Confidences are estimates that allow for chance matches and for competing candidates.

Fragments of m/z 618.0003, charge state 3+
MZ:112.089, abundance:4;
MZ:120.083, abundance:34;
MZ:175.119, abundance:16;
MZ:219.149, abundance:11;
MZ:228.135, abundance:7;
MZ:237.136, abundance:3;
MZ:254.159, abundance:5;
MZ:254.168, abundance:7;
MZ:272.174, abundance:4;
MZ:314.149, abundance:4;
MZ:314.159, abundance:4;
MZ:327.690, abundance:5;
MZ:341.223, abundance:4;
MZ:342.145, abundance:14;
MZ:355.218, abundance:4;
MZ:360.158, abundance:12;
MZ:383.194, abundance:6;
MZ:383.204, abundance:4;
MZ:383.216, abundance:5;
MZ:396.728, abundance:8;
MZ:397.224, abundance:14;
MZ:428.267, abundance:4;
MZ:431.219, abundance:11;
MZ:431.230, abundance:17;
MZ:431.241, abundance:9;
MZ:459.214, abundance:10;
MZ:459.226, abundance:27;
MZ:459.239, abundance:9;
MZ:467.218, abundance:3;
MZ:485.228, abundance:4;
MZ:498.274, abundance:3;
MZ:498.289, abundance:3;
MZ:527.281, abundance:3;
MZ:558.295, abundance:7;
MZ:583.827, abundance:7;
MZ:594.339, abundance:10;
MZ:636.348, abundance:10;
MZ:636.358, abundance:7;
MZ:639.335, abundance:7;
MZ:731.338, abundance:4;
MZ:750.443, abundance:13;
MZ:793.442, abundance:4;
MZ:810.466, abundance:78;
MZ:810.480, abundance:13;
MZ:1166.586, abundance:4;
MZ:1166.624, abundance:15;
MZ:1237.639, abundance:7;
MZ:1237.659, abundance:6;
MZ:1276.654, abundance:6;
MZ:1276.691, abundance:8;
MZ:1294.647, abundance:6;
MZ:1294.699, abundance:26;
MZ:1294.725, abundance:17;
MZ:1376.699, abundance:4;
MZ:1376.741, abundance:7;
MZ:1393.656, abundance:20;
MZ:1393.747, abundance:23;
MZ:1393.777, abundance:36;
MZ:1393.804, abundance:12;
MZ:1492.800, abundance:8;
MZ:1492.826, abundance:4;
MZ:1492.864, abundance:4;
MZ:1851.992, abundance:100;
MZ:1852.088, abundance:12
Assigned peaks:
y1 175.119
y3 428.267
y6 810.466
y8(2+) 527.281
y9 1166.624
y9(2+) 583.827
y10 1294.699
y11 1393.777
y12 1492.826
b3 360.158
b4 459.226
b5 558.295
y6-NH3 793.442
y6-H2O(2+) 396.728
y6-NH3(2+) 397.224
y10-H2O 1276.691
y11-NH3 1376.741
b3-H2O 342.145
b11-H2O(2+) 639.335
a4 431.230
prec 1851.992
internal-VQ 228.135
internal-PR 254.159
internal-PRE 383.204
internal-PREPR 636.358
immonium F 120.083
Ranking:
#1 [Gln->pyro-Glu]-QTFVVQLQDPREPRR: 99%
Modifications: cyclisation to pyroglutamate on the N-terminus
Formula: C81H130N26O24
Mass error: +2.1 ppm
Intensity explained: 62%
Bonds covered: 8 of 14
Source protein: Cytokine receptor common subunit gamma (IL2RG, P31785)
Organism: Homo sapiens

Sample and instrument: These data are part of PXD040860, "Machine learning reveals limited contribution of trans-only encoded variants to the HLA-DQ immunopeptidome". Sample organism: Homo sapiens. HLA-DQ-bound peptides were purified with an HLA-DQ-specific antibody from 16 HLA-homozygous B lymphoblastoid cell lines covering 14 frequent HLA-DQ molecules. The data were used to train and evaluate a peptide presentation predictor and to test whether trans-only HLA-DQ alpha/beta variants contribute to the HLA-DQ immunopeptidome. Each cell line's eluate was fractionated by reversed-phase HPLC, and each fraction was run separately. The sample: run type: fraction series; strain: IHW09084; material: HLA-homozygous B lymphoblastoid cells; medium: RPMI with 15% fetal bovine serum and sodium pyruvate; extract: HLA-DQ-bound peptides (SPVL3 antibody affinity eluate); fraction: RP-HPLC fraction 21. No enzymatic digestion preceded the measurement of these peptides. The mass spectrometer was TripleTOF 5600.